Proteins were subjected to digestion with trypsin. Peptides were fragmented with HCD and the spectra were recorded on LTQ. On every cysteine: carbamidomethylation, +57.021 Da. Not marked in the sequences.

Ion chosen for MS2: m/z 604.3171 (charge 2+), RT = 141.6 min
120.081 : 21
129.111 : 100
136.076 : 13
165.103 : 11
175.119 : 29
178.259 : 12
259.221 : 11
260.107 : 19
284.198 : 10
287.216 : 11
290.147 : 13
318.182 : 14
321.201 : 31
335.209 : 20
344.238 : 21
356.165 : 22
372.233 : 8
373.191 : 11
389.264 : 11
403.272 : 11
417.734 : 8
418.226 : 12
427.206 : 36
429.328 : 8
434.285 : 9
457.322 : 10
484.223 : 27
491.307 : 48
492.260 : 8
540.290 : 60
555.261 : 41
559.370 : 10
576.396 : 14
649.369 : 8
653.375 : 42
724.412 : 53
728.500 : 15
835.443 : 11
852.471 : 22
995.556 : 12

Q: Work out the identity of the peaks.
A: 175.119 is y1+, 290.147 is y2+, 427.206 is y3+, 540.290 is y4+, 653.375 is y5+, 724.412 is y6+, 852.471 is y7+, 492.260 is y8++, 356.165 is b3+, 484.223 is b4+, 555.261 is b5+, 318.182 is y5-H2O++, 835.443 is y7-NH3+, 417.734 is y7-H2O++, 418.226 is y7-NH3++, 260.107 is MQ internal, 373.191 is LMQ internal

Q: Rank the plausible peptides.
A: [Gln->pyro-Glu]-QLMQAILHDR 99%

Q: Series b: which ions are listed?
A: b3, b4 and b5.